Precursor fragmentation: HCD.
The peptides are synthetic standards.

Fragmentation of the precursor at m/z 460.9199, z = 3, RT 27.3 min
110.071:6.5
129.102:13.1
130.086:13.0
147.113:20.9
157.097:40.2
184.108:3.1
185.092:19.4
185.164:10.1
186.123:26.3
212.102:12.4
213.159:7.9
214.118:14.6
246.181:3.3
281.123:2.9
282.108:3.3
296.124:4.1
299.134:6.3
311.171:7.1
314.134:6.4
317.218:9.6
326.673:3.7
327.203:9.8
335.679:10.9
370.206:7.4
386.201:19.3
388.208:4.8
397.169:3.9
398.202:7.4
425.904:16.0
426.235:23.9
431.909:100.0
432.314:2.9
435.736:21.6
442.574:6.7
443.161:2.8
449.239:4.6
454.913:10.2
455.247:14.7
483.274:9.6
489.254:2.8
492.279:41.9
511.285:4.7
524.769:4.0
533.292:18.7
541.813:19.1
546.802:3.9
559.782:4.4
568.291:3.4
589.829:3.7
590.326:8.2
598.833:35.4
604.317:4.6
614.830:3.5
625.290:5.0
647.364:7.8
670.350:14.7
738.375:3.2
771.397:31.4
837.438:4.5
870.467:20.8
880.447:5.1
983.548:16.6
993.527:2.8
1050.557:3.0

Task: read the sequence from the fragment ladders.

The precursor has m/z 460.9199 and charge 3+, which gives a neutral mass of 1379.738 Da.

Reading from the C-terminal end, the y series starts at water plus a proton (19.018):
y1 147.113: +128.095 = K
y2 246.181: +99.068 = V
y3 317.218: +71.037 = A
y5 533.292: +216.074 = possibly D + T, or E + S
y6 670.350: +137.058 = H
y7 771.397: +101.047 = T
y8 870.467: +99.070 = V
y9 983.548: +113.081 = L/I
Last y -> MH+ (whole peptide): 397.20 = an unassigned stretch

b ladder, starting at 1.007 for a proton, read from the N-terminus:
b2 185.092: +184.085 = possibly P + S
b3 299.134: +114.042 = N
b4 398.202: +99.068 = V
b5 511.285: +113.083 = L/I

Partial sequence: <gap 184.085>NVLVTH<gap 216.074>AVK. Any L could be I.

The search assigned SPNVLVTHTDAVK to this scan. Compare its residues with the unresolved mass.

SP weighs 184.085, for the gap of 184.085.
TD weighs 216.075, for the gap of 216.074.
Peptide mass: 1379.741 Da (calculated).

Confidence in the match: confident
Assignments: 110.071 = immonium H, 129.102 = y1-H2O, 130.086 = y1-NH3, 147.113 = y1, 157.097 = a2, 184.108 = internal PN-CO, 185.092 = b2, 185.164 = internal VL-CO, 186.123 = internal NV-CO, 212.102 = internal PN, 213.159 = internal VL, 214.118 = internal NV, 246.181 = y2, 281.123 = b3-H2O, 282.108 = b3-NH3, 299.134 = b3, 311.171 = internal PNV, 317.218 = y3, 326.673 = y6-H2O^2+, 327.203 = internal NVL, 335.679 = y6^2+, 370.206 = a4, 386.201 = y7^2+, 398.202 = b4, 431.909 = y12^3+, 435.736 = y8^2+, 454.913 = p-H2O^3+, 455.247 = p-NH3^3+, 483.274 = y9-H2O^2+, 492.279 = y9^2+, 511.285 = b5, 533.292 = y5, 541.813 = y10^2+, 559.782 = b11-NH3^2+, 568.291 = b11^2+, 589.829 = y11-H2O^2+, 590.326 = y11-NH3^2+, 598.833 = y11^2+, 647.364 = y12^2+, 670.350 = y6, 771.397 = y7, 870.467 = y8, 983.548 = y9